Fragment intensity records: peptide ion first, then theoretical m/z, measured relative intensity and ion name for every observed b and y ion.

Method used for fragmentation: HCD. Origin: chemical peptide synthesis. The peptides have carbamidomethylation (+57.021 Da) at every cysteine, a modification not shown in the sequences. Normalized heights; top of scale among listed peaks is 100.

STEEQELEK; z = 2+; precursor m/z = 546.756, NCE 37
* 147.113 = 62 (y1)
* 189.087 = 77 (b2)
* 276.155 = 57 (y2)
* 318.130 = 5 (b3)
* 389.239 = 78 (y3)
* 447.172 = 3 (b4)
* 518.282 = 53 (y4)
* 575.231 = 2 (b5)
* 646.341 = 49 (y5)
* 775.383 = 88 (y6)
* 904.426 = 100 (y7)
* 1005.474 = 6 (y8)

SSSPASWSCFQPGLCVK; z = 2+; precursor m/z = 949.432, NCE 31
* 147.113 = 4 (y1)
* 175.071 = 1 (b2)
* 246.181 = 4 (y2)
* 262.103 = 1 (b3)
* 359.156 = 1 (b4)
* 406.212 = 20 (y3)
* 430.193 = 4 (b5)
* 517.225 = 3 (b6)
* 519.296 = 4 (y4)
* 576.317 = 6 (y5)
* 673.370 = 100 (y6)
* 703.305 = 2 (b7)
* 790.337 = 2 (b8)
* 801.429 = 5 (y7)
* 818.884 = 9 (y14++)
* 862.400 = 1 (y15++)
* 948.497 = 8 (y8)
* 1108.528 = 10 (y9)
* 1195.560 = 27 (y10)
* 1381.639 = 9 (y11)
* 1468.671 = 8 (y12)
* 1539.708 = 3 (y13)
* 1636.761 = 1 (y14)

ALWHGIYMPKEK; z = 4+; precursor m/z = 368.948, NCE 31
* 147.113 = 7 (y1)
* 185.128 = 7 (b2)
* 251.155 = 21 (y4++)
* 276.155 = 23 (y2)
* 316.675 = 1 (y5++)
* 368.195 = 7 (y9+++)
* 398.207 = 2 (y6++)
* 404.250 = 13 (y3)
* 430.222 = 2 (y10+++)
* 467.916 = 1 (y11+++)
* 501.303 = 100 (y4)
* 551.789 = 21 (y9++)
* 565.288 = 1 (b5)
* 632.344 = 13 (y5)
* 678.372 = 1 (b6)
* 701.371 = 1 (y11++)
* 795.407 = 11 (y6)
* 908.491 = 3 (y7)
* 965.512 = 8 (y8)

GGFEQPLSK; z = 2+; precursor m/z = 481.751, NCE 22
* 115.050 = 4 (b2)
* 147.113 = 14 (y1)
* 234.145 = 29 (y2)
* 262.119 = 29 (b3)
* 347.229 = 3 (y3)
* 351.195 = 4 (y6++)
* 391.161 = 26 (b4)
* 424.729 = 100 (y7++)
* 444.282 = 89 (y4)
* 453.240 = 11 (y8++)
* 519.220 = 21 (b5)
* 572.340 = 50 (y5)
* 701.383 = 80 (y6)
* 729.357 = 14 (b7)
* 816.389 = 6 (b8)
* 848.451 = 10 (y7)

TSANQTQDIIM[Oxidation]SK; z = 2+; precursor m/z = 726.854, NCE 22
* 147.113 = 8 (y1)
* 189.087 = 13 (b2)
* 234.145 = 40 (y2)
* 260.124 = 6 (b3)
* 374.167 = 28 (b4)
* 381.180 = 86 (y3)
* 494.264 = 66 (y4)
* 502.226 = 40 (b5)
* 540.274 = 4 (y9++)
* 597.295 = 49 (y10++)
* 603.273 = 15 (b6)
* 607.348 = 21 (y5)
* 632.814 = 80 (y11++)
* 676.330 = 19 (y12++)
* 722.375 = 47 (y6)
* 731.332 = 11 (b7)
* 846.359 = 15 (b8)
* 850.434 = 49 (y7)
* 951.482 = 100 (y8)
* 959.443 = 23 (b9)
* 1072.527 = 22 (b10)
* 1079.540 = 33 (y9)
* 1193.583 = 23 (y10)
* 1219.562 = 16 (b11)
* 1264.620 = 10 (y11)
* 1306.594 = 3 (b12)